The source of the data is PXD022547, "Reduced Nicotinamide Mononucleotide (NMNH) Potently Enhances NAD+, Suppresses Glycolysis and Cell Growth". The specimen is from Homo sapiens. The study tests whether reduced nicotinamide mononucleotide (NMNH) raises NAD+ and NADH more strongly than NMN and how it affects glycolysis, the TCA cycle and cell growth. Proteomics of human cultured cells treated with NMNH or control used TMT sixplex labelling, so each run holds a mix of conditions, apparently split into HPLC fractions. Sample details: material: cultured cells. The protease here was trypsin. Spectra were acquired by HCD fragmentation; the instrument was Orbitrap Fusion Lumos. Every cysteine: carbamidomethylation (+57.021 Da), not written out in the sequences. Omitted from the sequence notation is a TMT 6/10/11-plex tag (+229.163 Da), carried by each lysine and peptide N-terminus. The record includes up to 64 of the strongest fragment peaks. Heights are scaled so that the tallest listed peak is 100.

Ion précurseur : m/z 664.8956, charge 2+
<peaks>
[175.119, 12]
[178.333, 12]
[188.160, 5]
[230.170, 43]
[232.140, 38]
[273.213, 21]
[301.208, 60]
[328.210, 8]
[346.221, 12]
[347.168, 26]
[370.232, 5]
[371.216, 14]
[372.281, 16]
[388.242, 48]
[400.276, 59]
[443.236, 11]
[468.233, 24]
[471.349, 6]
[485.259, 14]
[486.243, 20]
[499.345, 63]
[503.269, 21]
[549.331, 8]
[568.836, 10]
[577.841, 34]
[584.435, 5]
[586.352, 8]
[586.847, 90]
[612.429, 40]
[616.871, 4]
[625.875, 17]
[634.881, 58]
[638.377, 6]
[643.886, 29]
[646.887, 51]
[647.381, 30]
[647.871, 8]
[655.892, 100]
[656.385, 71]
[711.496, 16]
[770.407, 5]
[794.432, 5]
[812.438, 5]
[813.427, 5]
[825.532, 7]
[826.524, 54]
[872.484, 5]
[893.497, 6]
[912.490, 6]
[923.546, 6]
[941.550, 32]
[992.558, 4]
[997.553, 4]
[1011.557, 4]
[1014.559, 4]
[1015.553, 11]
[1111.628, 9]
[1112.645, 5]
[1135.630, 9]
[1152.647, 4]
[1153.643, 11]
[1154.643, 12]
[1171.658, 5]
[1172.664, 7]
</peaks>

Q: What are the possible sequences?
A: AVVIVDDRGR
ID confidence: 99%
Other possibilities: n/a

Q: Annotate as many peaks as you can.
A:
175.119  y1
230.170  tag ion
232.140  y2
273.213  a1
301.208  b1
370.232  y3-H2O
371.216  y3-NH3
372.281  a2
388.242  y3
400.276  b2
471.349  a3
485.259  y4-H2O
486.243  y4-NH3
499.345  b3
503.269  y4
549.331  b8++
568.836  b9-H2O++
577.841  b9++
584.435  a4
612.429  b4
655.892  prec-H2O++
656.385  prec-NH3++
711.496  b5
812.438  y7-H2O
813.427  y7-NH3
826.524  b6
912.490  y8-NH3
923.546  b7-H2O
941.550  b7
1011.557  y9-NH3

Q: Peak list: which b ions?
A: b1, b2, b3, b4, b5, b6, b7, b8 and b9.

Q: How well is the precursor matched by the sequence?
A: Error in ppm: -0.6 (calculated m/z 664.8960).

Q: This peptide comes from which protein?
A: Non-POU domain-containing octamer-binding protein (NONO, Q15233), residues 177 to 186; number of other genes with the same peptide: 1.

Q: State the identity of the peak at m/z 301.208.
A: The peak at m/z 301.208 is b1: the first residue (A), charge 1+.